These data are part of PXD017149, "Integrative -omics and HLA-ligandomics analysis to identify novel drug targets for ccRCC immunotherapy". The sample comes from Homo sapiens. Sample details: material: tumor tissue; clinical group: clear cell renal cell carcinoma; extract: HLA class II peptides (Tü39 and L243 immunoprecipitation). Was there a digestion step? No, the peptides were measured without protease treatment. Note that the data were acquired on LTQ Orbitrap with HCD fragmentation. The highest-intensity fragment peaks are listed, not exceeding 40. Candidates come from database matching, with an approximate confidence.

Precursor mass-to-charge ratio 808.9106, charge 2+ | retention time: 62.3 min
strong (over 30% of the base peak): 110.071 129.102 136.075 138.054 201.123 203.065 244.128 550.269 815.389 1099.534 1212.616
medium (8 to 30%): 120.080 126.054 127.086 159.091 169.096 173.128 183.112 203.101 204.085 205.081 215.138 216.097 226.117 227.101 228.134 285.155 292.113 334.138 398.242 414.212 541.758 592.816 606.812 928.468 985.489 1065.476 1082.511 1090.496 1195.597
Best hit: ISANGDKEIGNIISDA (0.99)
Chemical formula: C67H113N19O27
Theoretical neutral mass: 1615.8053 Da
Matched intensity: 41%
Backbone bonds with an ion: 8 of 15
From protein: 60 kDa heat shock protein, mitochondrial (HSPD1, P10809)
Protein positions: 174-189
Organism: Homo sapiens
Order taken from the database: I1-S2, A3-E8, D15-A16
Identified fragments:
  173.13 a2
  183.11 b2-H2O
  201.12 b2
  205.08 y2
  285.16 IGN internal
  292.11 y3
  541.76 b11-NH3++
  550.27 b11++
  606.81 b12++
  815.39 b8
  928.47 b9
  985.49 b10
  1082.51 b11-NH3
  1099.53 b11
  1195.60 b12-NH3
  1212.62 b12